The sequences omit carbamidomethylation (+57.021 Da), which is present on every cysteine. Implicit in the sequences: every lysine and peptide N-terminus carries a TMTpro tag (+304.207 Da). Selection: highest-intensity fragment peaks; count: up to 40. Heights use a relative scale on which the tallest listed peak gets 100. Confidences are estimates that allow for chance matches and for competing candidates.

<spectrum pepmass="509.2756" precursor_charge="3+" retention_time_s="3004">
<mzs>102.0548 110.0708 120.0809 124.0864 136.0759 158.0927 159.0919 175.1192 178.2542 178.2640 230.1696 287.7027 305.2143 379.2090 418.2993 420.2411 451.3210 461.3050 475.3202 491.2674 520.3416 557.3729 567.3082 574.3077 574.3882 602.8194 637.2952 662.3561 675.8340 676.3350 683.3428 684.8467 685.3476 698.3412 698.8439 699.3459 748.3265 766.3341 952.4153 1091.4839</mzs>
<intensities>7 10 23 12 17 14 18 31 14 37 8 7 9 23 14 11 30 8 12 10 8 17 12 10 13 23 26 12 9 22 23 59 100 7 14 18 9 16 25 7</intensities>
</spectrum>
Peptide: LRWEEEGFR
How sure: 99%
Also possible: nothing close
Modified residues: only the fixed ones | Calculated monoisotopic mass: 1524.8010 Da | Cleavages seen: 7 of 8 | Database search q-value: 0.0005 | Protein match: UDP-N-acetylhexosamine pyrophosphorylase-like protein 1 (Uap1l1, Q3TW96) | Residues: 91-99 | Precursor neutral mass: 1524.805 Da
Peaks accounted for: 102.0548 E immonium, 120.0809 F immonium, 158.0927 y(1)-17, 159.0919 W immonium, 175.1192 y(1), 287.7027 b(2)^2+, 305.2143 cleaved tag, 379.2090 y(3), 418.2993 b(1), 557.3729 b(2)-17, 574.3077 b(6)^2+, 602.8194 b(7)^2+, 637.2952 y(5), 748.3265 y(6)-18, 766.3341 y(6), 952.4153 y(7), 1091.4839 y(8)-17

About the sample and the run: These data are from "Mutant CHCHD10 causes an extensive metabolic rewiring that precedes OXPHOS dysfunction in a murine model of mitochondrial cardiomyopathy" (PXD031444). The sample was prepared from Mus musculus. Recorded for this sample: material: heart. Digestion protease: trypsin. Instrument and fragmentation method: Orbitrap Fusion Lumos, HCD.